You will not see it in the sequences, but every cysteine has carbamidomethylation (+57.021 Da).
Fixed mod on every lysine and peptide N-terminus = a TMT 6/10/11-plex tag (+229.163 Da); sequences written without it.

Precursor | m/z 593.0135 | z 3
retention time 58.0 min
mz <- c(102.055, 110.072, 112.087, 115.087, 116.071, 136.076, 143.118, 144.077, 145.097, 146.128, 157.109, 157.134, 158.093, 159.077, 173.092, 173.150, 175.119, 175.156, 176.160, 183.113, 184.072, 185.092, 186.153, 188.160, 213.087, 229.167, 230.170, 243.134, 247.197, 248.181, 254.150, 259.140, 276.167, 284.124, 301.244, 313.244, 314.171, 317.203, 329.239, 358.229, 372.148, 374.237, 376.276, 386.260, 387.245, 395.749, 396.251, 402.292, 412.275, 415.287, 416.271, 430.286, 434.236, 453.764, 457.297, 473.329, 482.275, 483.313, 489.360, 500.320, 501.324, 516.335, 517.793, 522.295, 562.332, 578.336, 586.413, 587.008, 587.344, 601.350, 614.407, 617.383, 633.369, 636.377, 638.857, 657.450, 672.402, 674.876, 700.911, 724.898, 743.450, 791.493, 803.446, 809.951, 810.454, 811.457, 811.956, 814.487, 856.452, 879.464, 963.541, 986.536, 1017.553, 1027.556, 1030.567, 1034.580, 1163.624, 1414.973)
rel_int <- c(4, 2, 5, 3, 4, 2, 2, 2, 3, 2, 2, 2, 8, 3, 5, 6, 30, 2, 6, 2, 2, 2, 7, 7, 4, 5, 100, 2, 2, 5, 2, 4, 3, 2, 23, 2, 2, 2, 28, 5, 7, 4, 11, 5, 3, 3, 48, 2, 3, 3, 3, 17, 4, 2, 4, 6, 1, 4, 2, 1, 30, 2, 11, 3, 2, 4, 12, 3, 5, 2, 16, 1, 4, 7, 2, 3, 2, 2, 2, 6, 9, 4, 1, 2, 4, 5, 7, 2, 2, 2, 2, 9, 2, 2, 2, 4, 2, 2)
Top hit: VTAIEAGDKGTTR
Confidence in the match: confident
Could also be: none
Modifications: only the fixed ones; Formula: C70[13C]8H135N19[15N]2O25; Calculated mass: 1776.0147 Da; Share of listed intensity explained: 72%; Source protein: Cytochrome f (petA, Q4G3D7); Species: Emiliania huxleyi; Observed mass: 1776.019 Da
Peak identities:
175.119 → y1+
276.167 → y2+
434.236 → y4+
791.493 → y5+
396.251 → y5++
453.764 → y6++
963.541 → y7+
482.275 → y7++
1034.580 → y8+
517.793 → y8++
1163.624 → y9+
638.857 → y10++
724.898 → y12++
329.239 → b1+
430.286 → b2+
501.324 → b3+
614.407 → b4+
743.450 → b5+
814.487 → b6+
986.536 → b8+
672.402 → b9++
700.911 → b10++
157.109 → y1-H2O+
158.093 → y1-NH3+
259.140 → y2-NH3+
387.245 → y5-H2O++
1017.553 → y8-NH3+
412.275 → b2-H2O+
483.313 → b3-H2O+
301.244 → a1+
402.292 → a2+
473.329 → a3+
586.413 → a4+
587.008 → p-H2O+++
145.097 → internal TA-CO
159.077 → internal GT
173.092 → internal TA
243.134 → internal IE
314.171 → internal AIE
415.287 → internal KG
516.335 → internal KGT
601.350 → internal AGDK
617.383 → internal KGTT
102.055 → imm E
112.087 → imm R-NH3
230.170 → intact tag
587.344 → p-H2O+++ iso1

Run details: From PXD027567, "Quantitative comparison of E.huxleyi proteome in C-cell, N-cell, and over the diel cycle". The sample under study is from Emiliania huxleyi. Digestion: trypsin. Instrument: Q Exactive HF; fragmentation: HCD.